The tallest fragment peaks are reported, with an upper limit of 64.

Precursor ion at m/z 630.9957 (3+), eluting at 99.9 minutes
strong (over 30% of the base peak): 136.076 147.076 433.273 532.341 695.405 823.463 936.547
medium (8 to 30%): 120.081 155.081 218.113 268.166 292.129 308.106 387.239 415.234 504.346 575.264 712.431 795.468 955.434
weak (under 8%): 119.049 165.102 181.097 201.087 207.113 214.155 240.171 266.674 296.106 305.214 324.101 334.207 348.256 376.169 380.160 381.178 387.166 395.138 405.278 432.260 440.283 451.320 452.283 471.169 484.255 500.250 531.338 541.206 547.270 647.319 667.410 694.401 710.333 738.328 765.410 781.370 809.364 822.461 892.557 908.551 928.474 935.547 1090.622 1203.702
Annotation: 147.076 is y1, 218.113 is y2, 381.178 is y3, 541.206 is y4, 955.434 is y8, 433.273 is b1, 532.341 is b2, 695.405 is b3, 823.463 is b4, 936.547 is b5, 1090.622 is b7, 1203.702 is b8, 201.087 is y2-NH3, 405.278 is a1, 504.346 is a2, 667.410 is a3, 795.468 is a4, 908.551 is a5, 155.081 is internal PG, 268.166 is internal LPG, 292.129 is internal YQ, 296.106 is internal C(cam)Y-CO, 308.106 is internal FC(cam), 324.101 is internal C(cam)Y, 395.138 is internal C(cam)YA, 415.234 is internal PGLF, 471.169 is internal FC(cam)Y, 575.264 is internal PGLFC(cam), 738.328 is internal PGLFC(cam)Y, 120.081 is F immonium, 136.076 is Y immonium, 305.214 is intact tag
First choice: (tmtpro)-QVYQLPGLFC(cam)YAQ
Confidence in the match: 99%
Lower-ranked matches: none in contention
Calculated monoisotopic mass: 1889.9670 Da; Cleavages seen: 11 of 12; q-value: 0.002; Neutral mass: 1889.965 Da; Specificity: one end was not made by the enzyme; Order not shown by the fragments: P6-G7

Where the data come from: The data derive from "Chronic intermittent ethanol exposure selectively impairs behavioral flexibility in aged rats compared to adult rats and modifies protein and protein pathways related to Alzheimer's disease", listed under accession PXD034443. The sample is from Rattus norvegicus. Experimental condition: material: hippocampus; time: aged (70 weeks old at start); tmt mix: ethanol gavage and water gavage rats; fraction: 14. Proteins were cut into peptides with trypsin. Measurements were performed with Q Exactive HF as the instrument.